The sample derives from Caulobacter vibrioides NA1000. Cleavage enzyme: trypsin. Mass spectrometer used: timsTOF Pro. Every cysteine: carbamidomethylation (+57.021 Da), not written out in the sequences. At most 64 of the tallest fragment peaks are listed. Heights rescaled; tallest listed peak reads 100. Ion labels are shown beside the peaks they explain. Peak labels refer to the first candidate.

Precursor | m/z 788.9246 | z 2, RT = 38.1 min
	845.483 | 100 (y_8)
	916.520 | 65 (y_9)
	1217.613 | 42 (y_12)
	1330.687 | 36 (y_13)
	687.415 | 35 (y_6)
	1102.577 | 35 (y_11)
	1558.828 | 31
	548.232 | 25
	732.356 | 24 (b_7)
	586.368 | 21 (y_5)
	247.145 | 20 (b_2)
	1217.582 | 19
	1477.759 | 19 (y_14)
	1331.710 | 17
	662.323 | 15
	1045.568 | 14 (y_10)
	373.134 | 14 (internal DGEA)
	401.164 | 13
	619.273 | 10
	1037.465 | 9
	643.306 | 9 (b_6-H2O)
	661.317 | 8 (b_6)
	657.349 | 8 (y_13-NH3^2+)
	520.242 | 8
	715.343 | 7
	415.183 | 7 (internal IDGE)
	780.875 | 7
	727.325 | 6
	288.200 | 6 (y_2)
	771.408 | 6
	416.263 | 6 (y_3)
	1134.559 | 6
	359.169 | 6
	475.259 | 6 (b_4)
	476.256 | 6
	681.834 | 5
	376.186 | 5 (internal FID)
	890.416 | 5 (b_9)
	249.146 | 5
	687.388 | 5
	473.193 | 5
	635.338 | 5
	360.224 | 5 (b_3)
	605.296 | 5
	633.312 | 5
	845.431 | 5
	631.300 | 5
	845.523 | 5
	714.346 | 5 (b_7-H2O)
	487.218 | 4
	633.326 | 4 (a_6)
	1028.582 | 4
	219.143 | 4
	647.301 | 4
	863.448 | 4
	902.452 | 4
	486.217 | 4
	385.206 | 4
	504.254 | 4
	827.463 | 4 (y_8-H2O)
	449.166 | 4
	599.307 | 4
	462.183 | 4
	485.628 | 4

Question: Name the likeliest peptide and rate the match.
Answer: VFIDGEAGTTGLQIR (confidence 0.99)